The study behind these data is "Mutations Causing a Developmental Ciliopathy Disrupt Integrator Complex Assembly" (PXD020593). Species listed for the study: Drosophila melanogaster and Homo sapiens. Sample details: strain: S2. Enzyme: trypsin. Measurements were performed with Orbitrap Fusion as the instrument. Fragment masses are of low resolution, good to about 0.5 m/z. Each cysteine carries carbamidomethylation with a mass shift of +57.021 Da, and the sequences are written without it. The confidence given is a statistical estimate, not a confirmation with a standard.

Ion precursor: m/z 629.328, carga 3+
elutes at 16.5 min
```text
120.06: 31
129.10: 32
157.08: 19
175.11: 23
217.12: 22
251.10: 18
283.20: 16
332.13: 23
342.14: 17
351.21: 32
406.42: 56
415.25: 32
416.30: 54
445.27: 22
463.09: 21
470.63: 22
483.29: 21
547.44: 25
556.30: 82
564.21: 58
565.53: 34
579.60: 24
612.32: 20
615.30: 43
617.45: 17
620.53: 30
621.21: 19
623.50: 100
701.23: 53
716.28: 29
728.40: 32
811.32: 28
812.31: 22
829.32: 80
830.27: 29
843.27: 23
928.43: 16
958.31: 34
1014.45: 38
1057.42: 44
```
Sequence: RPFTIITVEQHTQCR (almost certain)
Modifications: only the fixed ones | Elemental formula: C81H132N26O24S | Calculated monoisotopic mass: 1884.9629 Da | Protein match: LD28763p (Pvf1, Q9VWP6) | Residues: 208-222 | Observed mass: 1884.962 Da
Marked peaks: 175.11: y1 +R, 463.09: y3 +QC, 564.21: y4 +T, 701.23: y5 +H, 351.21: y5 2+, 829.32: y6 +Q, 958.31: y7 +E, 1057.42: y8 +V, 579.60: y9 2+ +T, 615.30: b5, 728.40: b6 +I, 928.43: b8 +TV, 157.08: y1-H2O, 811.32: y6-H2O, 470.63: y7-H2O 2+, 406.42: b7-H2O 2+, 129.10: a1, 415.25: b7 2+ or y6 2+, 623.50: p-H2O 3+, 120.06: F immonium, 830.27: y6 iso1